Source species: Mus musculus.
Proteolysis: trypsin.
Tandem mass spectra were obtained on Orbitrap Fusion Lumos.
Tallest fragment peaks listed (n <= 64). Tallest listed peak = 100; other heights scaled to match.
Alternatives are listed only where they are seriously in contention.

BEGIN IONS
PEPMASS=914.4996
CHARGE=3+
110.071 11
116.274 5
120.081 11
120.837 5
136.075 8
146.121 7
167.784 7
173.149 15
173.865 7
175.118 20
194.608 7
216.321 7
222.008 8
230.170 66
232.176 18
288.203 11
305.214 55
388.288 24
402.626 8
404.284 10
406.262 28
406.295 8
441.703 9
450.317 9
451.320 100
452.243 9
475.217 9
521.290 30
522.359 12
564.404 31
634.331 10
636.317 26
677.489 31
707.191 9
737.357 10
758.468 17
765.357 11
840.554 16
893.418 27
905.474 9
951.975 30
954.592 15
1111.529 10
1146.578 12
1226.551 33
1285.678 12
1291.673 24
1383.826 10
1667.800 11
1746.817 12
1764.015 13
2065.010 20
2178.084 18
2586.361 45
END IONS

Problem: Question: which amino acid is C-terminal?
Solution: Lysine (K)

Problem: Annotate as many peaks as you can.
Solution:
ion	m/z
y_1+	451.320
y_2+	564.404
y_3+	677.489
y_4+	840.554
y_5+	954.592
y_7++	758.468
b_1+	406.262
b_2+	521.290
b_3+	636.317
b_4+	765.357
b_5+	893.418
b_7+	1111.529
b_8+	1226.551
b_12+	2065.010
b_13+	2178.084
Imm-F	120.081
Imm-Y	136.075
cleaved tag	305.214

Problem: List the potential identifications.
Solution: (tmtpro)-TDDEQFADEK(tmtpro)NYLIK(tmtpro) (confidence 99%)

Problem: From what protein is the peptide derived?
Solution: Calcium-binding protein 39-like (Cab39l, Q9DB16), residues 313 to 327.